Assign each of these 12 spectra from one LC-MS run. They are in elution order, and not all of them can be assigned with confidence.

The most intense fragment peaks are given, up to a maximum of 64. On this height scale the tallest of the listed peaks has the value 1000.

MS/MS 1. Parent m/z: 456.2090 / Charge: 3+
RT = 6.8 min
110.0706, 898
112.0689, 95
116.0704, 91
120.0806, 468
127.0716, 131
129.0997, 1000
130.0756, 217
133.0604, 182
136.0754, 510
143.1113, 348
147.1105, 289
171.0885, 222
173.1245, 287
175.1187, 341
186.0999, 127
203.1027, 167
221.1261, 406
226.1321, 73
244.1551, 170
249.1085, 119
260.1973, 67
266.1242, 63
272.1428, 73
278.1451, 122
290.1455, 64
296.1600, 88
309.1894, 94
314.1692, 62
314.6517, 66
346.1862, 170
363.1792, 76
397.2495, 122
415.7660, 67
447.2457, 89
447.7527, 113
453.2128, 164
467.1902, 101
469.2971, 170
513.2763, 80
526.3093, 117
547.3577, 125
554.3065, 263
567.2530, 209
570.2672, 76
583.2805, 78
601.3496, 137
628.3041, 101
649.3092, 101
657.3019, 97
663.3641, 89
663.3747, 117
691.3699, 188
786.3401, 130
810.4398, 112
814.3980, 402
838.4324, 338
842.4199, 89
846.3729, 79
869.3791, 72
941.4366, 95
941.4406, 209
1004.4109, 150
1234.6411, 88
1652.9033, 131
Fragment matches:
110.0706 imm(H)
120.0806 imm(F)
175.1187 y1
221.1261 a2
467.1902 y7 2+
570.2672 y4
657.3019 y5
786.3401 y6
869.3791 y7-CH4SO
1004.4109 y8
Proposed peptide: TFLAM[Oxidation]ESHEER with an M+1 precursor
Assignment confidence: 0.85

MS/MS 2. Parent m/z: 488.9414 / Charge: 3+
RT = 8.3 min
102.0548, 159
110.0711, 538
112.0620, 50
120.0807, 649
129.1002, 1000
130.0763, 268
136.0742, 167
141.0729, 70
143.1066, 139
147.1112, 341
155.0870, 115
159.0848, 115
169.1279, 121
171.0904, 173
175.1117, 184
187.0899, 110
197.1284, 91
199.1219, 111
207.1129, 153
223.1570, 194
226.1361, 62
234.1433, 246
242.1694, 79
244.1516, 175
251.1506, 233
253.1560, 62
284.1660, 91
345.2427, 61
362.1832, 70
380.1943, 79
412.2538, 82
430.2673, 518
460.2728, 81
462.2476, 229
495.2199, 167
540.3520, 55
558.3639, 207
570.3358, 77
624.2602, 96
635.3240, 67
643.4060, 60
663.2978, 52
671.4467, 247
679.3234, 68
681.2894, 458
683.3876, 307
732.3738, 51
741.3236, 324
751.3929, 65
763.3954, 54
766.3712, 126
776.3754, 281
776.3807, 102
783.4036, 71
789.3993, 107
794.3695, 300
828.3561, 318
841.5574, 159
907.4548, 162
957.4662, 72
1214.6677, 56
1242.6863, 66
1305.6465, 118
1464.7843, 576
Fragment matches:
102.0548 imm(E)
110.0711 imm(H)
147.1112 y1
223.1570 a2
234.1433 y2
251.1506 b2
362.1832 b3-H2O
380.1943 b3
412.2538 y4-H2O
430.2673 y4
495.2199 b4
540.3520 y5-H2O
558.3639 y5
624.2602 b5
671.4467 y6
681.2894 b6
766.3712 a7
794.3695 b7
841.5574 y8
907.4548 b8
1214.6677 y11
Proposed peptide: HLEN[Deamidated]EGIIKPVSK
Assignment confidence: 0.99

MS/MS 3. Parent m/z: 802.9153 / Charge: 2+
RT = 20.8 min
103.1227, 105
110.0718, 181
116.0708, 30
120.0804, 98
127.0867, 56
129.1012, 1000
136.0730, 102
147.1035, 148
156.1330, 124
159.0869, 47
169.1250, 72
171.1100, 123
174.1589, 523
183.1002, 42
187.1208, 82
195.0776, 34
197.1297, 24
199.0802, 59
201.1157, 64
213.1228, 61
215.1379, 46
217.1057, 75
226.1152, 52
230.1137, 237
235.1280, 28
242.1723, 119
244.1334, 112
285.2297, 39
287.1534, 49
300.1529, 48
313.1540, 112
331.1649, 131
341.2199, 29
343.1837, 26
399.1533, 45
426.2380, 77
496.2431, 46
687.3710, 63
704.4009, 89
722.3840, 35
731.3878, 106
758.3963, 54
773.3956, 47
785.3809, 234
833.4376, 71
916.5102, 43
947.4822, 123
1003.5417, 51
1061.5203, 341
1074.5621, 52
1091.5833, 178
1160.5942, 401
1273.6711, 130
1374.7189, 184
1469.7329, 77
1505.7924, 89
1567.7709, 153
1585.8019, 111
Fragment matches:
230.1137 b2
313.1540 b3-H2O
331.1649 b3
426.2380 b4-H2O
687.3710 y6-NH3
704.4009 y6
833.4376 y7
947.4822 y8
1061.5203 y9
1160.5942 y10
1273.6711 y11
1374.7189 y12
Proposed peptide: TQTIVNNESSEIIR with an M+1 precursor
Assignment confidence: 0.99

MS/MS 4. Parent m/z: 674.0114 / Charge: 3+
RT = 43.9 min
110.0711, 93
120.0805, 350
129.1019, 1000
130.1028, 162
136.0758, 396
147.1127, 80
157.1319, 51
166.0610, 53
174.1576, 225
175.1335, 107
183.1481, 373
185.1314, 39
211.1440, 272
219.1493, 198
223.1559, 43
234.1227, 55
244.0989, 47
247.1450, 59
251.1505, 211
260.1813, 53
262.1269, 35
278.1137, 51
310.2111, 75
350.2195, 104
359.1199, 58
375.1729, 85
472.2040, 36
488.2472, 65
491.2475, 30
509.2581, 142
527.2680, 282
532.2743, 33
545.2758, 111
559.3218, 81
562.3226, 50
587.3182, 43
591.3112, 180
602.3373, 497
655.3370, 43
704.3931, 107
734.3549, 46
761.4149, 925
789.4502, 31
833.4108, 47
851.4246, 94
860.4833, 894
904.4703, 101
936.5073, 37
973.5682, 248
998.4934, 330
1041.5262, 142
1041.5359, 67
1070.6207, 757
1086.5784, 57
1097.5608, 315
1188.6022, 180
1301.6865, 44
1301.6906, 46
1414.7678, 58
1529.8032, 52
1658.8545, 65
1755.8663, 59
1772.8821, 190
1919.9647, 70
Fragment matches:
110.0711 imm(H)
120.0805 imm(F)
129.1019 y1-H2O
147.1127 y1
219.1493 a2
247.1450 b2
562.3226 y5
789.4502 y7
904.4703 y8
1041.5359 y9
1097.5608 b9-H2O
1188.6022 y10
1301.6865 y11
1414.7678 y12
1529.8032 y13
1658.8545 y14
1755.8663 y15-NH3
1772.8821 y15
1919.9647 y16
Proposed peptide: VFNEDLLFHDQVSSQLK with an M+1 precursor
Assignment confidence: 0.99

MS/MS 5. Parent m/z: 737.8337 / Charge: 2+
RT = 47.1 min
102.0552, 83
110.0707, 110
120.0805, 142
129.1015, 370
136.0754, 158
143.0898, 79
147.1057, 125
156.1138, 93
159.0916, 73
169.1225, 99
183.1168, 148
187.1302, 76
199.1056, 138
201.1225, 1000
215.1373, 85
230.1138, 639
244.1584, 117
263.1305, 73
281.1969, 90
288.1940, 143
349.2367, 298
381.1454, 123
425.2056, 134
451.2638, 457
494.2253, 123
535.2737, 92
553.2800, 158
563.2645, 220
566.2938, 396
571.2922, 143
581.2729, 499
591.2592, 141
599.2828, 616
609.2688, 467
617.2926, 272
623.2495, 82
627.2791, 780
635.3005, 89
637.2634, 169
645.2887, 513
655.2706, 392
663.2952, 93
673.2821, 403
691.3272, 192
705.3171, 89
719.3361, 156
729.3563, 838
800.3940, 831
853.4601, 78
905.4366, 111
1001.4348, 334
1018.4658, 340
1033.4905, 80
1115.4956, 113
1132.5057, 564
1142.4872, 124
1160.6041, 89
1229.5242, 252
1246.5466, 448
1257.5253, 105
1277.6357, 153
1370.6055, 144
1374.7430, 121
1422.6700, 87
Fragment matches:
136.0754 imm(Y)
159.0916 imm(W)
201.1225 a2
451.2638 y3
566.2938 y4
729.3563 y5
800.3940 y6
1001.4348 y7-NH3
1018.4658 y7
1132.5057 y8
1229.5242 y9-NH3
1246.5466 y9
Proposed peptide: DLNNW[Dioxidation]AYDYLR
Assignment confidence: 0.90

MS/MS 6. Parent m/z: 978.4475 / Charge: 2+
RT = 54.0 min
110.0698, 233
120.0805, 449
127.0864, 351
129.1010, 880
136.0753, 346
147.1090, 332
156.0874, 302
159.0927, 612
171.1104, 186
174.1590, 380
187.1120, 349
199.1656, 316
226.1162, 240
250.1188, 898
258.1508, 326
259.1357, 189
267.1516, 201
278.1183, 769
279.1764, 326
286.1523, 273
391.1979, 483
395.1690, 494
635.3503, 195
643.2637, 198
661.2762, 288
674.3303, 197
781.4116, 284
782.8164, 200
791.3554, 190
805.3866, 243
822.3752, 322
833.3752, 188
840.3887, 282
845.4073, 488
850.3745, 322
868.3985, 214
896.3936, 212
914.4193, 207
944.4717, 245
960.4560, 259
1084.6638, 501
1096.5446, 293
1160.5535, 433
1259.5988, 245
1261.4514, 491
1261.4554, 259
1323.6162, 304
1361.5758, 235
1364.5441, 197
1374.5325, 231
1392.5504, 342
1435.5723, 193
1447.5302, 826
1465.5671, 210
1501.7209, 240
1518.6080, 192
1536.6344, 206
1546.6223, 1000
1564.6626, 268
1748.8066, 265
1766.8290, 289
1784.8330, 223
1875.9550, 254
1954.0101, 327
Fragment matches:
110.0698 imm(H)
136.0753 imm(Y)
250.1188 a2
278.1183 b2
391.1979 b3
661.2762 y5
781.4116 y7-CH4SO
845.4073 y7
944.4717 y8
1160.5535 y10
1323.6162 y11
1501.7209 y13-CH4SO
Proposed peptide: NYINQYSEVAIQM[Oxidation]VMH
Assignment confidence: 0.50
Lower-ranked matches: NYINQYSEVAIQMVM[Oxidation]H (prob. 0.35)
The doubt is over which residue is modified.

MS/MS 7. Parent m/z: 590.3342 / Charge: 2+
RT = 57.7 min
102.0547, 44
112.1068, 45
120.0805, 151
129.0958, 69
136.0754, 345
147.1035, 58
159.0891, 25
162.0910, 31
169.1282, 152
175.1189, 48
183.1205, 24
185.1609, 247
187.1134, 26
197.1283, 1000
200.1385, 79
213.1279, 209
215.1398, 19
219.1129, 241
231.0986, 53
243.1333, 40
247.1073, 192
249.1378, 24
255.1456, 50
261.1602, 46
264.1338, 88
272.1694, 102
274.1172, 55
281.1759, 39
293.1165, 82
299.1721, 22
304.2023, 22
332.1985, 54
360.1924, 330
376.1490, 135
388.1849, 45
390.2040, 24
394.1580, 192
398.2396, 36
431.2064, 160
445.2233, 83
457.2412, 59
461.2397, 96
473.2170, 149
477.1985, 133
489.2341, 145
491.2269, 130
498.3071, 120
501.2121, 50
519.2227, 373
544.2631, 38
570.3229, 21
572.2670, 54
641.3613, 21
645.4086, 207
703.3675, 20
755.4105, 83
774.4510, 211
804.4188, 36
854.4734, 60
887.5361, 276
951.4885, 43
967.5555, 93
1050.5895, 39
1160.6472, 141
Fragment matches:
102.0547 imm(E)
120.0805 imm(F)
136.0754 imm(Y)
175.1189 y1
255.1456 y2-NH3
264.1338 a2
272.1694 y2
274.1172 b2-H2O
388.1849 b3-NH3
390.2040 internal LEF
645.4086 y5
774.4510 y6
887.5361 y7
1050.5895 y8
Proposed peptide: QYLEFLLPR with an M+1 precursor
Assignment confidence: 0.99

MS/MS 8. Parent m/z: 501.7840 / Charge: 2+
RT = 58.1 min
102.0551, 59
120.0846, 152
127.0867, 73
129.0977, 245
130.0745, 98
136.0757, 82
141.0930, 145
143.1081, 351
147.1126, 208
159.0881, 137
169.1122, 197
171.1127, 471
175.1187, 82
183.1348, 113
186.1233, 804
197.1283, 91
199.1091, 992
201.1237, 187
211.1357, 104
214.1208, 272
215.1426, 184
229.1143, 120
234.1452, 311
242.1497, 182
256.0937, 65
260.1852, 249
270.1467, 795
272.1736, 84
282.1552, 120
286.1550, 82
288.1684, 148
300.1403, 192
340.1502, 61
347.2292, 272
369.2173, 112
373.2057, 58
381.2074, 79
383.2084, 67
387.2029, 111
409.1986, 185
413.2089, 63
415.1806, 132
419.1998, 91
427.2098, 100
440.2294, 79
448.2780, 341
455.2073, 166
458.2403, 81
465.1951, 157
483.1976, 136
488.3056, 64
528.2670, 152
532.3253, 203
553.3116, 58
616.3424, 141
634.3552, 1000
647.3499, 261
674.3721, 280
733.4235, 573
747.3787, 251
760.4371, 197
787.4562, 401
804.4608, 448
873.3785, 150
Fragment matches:
147.1126 y1
171.1127 a2
199.1091 b2
201.1237 internal LS
234.1452 y2
242.1497 a3
270.1467 b3
286.1550 internal VW
347.2292 y3
369.2173 b4
387.2029 internal VWT
448.2780 y4
458.2403 internal AVWT
616.3424 y5-H2O
634.3552 y5
733.4235 y6
804.4608 y7
Proposed peptide: [Formyl]-AVAVWTLSK
Assignment confidence: 0.85

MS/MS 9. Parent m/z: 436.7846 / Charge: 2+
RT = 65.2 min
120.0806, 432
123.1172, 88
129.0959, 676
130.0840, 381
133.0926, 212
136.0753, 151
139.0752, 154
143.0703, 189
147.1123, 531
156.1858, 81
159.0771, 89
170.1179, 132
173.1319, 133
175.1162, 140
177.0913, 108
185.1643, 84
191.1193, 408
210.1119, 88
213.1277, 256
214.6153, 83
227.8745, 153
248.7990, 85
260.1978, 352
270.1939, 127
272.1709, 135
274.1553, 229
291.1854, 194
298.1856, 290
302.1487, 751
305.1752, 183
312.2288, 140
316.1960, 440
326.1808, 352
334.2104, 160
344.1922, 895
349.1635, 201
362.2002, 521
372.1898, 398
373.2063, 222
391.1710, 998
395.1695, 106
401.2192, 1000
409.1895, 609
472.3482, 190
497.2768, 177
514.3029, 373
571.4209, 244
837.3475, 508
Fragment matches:
120.0806 imm(F)
130.0840 y1-NH3
147.1123 y1
260.1978 y2
274.1553 a2
302.1487 b2
312.2288 internal VLV
401.2192 b3
472.3482 y4
497.2768 b4-NH3
514.3029 b4
571.4209 y5
Proposed peptide: [Delta:H(2)C(2)]-FQVLVLK
Assignment confidence: 0.90

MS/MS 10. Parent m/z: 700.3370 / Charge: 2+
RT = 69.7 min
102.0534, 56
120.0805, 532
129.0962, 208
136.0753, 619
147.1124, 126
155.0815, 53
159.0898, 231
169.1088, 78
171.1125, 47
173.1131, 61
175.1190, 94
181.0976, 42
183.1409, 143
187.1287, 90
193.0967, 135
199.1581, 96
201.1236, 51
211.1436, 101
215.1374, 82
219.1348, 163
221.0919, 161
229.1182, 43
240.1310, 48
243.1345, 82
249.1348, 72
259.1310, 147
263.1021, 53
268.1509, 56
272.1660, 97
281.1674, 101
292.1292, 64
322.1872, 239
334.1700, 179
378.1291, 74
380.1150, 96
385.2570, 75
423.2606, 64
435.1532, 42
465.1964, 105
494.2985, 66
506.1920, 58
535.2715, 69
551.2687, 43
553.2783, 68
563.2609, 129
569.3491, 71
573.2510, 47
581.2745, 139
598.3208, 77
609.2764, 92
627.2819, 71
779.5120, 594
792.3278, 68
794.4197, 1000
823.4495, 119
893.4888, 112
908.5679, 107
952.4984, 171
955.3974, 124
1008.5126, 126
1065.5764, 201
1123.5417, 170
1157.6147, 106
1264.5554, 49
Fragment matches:
120.0805 imm(F)
175.1190 y1
322.1872 y2
378.1291 internal FDD
435.1532 internal GFDD
506.1920 b5
794.4197 y6
893.4888 y7
1008.5126 y8
1123.5417 y9
Proposed peptide: AGFDDVPLFDFR with an M+1 precursor
Assignment confidence: 0.99

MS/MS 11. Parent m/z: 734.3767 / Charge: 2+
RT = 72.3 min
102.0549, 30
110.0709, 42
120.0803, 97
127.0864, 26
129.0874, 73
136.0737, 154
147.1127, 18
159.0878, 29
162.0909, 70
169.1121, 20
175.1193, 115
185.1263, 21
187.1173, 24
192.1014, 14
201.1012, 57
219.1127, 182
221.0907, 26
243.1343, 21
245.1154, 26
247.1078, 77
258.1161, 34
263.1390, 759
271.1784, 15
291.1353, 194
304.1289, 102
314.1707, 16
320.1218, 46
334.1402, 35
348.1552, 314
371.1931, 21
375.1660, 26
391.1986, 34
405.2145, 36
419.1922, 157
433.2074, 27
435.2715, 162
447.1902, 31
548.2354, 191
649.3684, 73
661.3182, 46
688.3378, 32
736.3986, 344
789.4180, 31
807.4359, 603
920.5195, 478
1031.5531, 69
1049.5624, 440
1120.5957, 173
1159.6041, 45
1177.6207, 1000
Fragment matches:
102.0549 imm(E)
120.0803 imm(F)
136.0737 imm(Y)
175.1193 y1
185.1263 internal LA
221.0907 internal YG
243.1343 internal EL
263.1390 a2
271.1784 y2-NH3
291.1353 b2
314.1707 internal AEL
348.1552 b3
371.1931 internal GAEL
391.1986 a4
419.1922 b4
435.2715 y3
548.2354 b5
649.3684 y5
661.3182 b6
736.3986 y6
789.4180 y7-H2O
807.4359 y7
920.5195 y8
1031.5531 y9-H2O
1049.5624 y9
1120.5957 y10
1159.6041 y11-H2O
1177.6207 y11
Proposed peptide: [Delta:H(2)C(2)]-TYGAELASVDFLR
Assignment confidence: 0.80

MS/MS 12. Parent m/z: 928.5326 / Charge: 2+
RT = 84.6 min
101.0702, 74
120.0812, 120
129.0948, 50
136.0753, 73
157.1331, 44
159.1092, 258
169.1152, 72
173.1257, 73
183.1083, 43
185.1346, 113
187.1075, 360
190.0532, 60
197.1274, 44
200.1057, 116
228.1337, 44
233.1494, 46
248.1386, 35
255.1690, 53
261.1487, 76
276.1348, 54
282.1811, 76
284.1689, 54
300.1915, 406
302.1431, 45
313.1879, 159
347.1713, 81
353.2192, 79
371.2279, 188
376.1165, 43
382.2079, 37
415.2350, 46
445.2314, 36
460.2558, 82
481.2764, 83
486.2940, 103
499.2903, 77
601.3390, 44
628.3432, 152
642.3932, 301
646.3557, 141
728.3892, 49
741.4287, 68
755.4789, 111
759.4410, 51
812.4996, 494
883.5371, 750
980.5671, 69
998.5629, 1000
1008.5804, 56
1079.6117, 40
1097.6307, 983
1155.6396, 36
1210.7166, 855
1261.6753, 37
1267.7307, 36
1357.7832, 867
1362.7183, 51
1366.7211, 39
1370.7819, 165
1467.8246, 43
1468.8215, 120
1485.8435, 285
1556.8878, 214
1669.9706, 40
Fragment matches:
101.0702 imm(Q)
120.0812 imm(F)
187.1075 b2
197.1274 internal PV
248.1386 internal QF-CO
276.1348 internal QF
282.1811 b3-H2O
300.1915 b3
313.1879 internal LAQ
347.1713 internal AQF
353.2192 b4-H2O
371.2279 b4
460.2558 internal LAQF
481.2764 b5-H2O
486.2940 y5
499.2903 b5
628.3432 b6-H2O
642.3932 y6
646.3557 b6
741.4287 b7-H2O
755.4789 y7
759.4410 b7
812.4996 y8
883.5371 y9
998.5629 y10
1079.6117 y11-H2O
1097.6307 y11
1210.7166 y12
1357.7832 y13
1370.7819 b13
1467.8246 b14
1468.8215 y14-NH3
1485.8435 y14
1556.8878 y15
1669.9706 y16
Proposed peptide: SVLAQFLVDAGIRPVSIA
Assignment confidence: 0.99

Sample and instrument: Protease for the digest: trypsin.